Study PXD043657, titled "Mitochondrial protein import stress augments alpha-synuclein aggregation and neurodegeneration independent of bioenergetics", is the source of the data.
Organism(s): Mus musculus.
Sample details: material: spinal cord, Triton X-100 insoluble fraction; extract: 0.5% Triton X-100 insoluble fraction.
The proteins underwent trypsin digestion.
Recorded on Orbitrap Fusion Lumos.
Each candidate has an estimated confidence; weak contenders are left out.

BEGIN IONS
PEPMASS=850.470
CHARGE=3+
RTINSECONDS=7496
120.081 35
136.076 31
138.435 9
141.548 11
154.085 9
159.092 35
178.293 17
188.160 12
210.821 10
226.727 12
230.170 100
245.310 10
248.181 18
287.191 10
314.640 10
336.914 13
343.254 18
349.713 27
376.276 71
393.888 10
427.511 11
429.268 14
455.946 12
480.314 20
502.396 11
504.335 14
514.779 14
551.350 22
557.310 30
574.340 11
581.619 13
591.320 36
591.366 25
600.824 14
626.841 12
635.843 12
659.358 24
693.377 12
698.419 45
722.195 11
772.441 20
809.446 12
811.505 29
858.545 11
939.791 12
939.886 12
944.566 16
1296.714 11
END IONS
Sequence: [+229.1629]-LHAFIWDSAVLEFEASQK[+229.1629]
Certainty: high
Alternatives: none
Calculated mass: 2548.3732 Da
Backbone bonds with an ion: 9 of 17
Source protein: Glutamate receptor ionotropic, NMDA 1 (Grin1, P35438)
Matched peaks:
ion	m/z
y1	376.276
y2	504.335
y3	591.366
b1	343.254
b2	480.314
b3	551.350
b4	698.419
b4++	349.713
b5	811.505
b9++	635.843
y3-NH3	574.340
b8-H2O++	591.320
b9-H2O++	626.841
F immonium	120.081
W immonium	159.092
whole tag	230.170